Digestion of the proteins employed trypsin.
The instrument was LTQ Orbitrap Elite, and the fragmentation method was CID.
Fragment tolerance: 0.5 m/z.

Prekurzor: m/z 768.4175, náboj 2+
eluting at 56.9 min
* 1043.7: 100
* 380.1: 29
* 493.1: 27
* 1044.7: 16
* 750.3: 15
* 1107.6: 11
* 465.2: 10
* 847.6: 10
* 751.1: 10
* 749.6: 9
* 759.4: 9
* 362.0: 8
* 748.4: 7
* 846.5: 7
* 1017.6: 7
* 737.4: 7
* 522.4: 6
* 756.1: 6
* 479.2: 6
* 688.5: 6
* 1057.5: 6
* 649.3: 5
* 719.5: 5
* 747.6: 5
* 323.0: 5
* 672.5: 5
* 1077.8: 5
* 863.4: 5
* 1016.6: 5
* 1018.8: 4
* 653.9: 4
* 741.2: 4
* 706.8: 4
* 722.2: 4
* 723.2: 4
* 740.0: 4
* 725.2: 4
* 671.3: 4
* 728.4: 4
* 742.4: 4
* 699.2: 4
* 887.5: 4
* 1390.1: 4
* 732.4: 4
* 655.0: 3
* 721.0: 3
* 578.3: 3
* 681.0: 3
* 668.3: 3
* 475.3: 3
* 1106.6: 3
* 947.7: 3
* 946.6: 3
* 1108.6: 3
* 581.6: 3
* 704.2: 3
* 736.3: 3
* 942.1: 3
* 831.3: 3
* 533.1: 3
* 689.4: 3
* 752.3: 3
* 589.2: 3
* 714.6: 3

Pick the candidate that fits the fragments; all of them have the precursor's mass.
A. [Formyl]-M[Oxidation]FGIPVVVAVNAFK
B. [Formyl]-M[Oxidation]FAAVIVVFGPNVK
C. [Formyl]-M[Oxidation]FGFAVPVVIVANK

Option A. Matched b and y fragment ions: 16 for A, 4 for B and 5 for C.

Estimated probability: 0.90
What each peak is: 323.0: b2; 362.0: b3-18; 380.1: b3; 465.2: a4; 479.2: y4; 493.1: b4; 522.4: y10^2+; 578.3: y5; 649.3: y6; 671.3: b6-18; 748.4: y7; 759.4: prec-18^2+; 847.6: y8; 887.5: b8; 946.6: y9; 1043.7: y10; 1044.7: y10 iso1; 1057.5: b10